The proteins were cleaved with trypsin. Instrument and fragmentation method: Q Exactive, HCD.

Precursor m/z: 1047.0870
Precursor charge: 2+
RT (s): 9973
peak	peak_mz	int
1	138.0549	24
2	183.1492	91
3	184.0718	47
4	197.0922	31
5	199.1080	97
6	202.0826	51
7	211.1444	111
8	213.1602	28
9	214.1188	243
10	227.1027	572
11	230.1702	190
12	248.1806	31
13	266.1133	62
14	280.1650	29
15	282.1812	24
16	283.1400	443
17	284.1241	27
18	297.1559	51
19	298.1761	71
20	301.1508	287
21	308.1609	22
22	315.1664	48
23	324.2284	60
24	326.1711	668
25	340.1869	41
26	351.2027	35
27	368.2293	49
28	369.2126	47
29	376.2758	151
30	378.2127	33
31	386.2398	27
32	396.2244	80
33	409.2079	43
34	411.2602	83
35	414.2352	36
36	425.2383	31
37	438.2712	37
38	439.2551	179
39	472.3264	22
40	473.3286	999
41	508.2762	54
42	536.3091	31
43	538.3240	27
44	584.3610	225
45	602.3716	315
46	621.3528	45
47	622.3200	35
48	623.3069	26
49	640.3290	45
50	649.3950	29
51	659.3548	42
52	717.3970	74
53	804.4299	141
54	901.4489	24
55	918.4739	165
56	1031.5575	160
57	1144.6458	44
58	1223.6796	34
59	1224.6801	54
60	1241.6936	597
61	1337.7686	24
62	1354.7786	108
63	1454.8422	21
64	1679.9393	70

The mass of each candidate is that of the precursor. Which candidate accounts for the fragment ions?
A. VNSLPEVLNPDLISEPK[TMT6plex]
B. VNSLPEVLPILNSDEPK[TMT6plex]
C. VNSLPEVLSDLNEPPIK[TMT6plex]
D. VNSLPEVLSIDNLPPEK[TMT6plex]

Option B.

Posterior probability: 0.99
Peak identities: 183.1492: internal LP-CO | 184.0718: internal NS-H2O | 197.0922: b2-NH3 | 199.1080: internal PE-CO | 202.0826: internal NS | 211.1444: internal LP | 213.1602: internal VL | 214.1188: b2 | 227.1027: internal PE | 230.1702: whole tag | 280.1650: internal SLP-H2O | 283.1400: b3-H2O | 284.1241: b3-NH3 | 297.1559: internal NSL-H2O | 298.1761: internal SLP | 301.1508: b3 | 308.1609: internal PEV-H2O | 315.1664: internal NSL | 324.2284: internal LPI | 326.1711: internal PEV | 340.1869: internal LPE | 376.2758: y1 | 386.2398: a4 | 396.2244: b4-H2O | 414.2352: b4 | 438.2712: internal PILN | 439.2551: internal LPEV | 473.3286: y2 | 536.3091: internal PEVLP | 584.3610: y3-H2O | 602.3716: y3 | 621.3528: y9^2 | 622.3200: b6-H2O | 623.3069: b6-NH3 | 640.3290: b6 | 649.3950: internal PEVLPI | 717.3970: y4 | 804.4299: y5 | 901.4489: y6-NH3 | 918.4739: y6 | 1031.5575: y7 | 1144.6458: y8 | 1223.6796: y9-H2O | 1241.6936: y9 | 1354.7786: y10 | 1679.9393: y13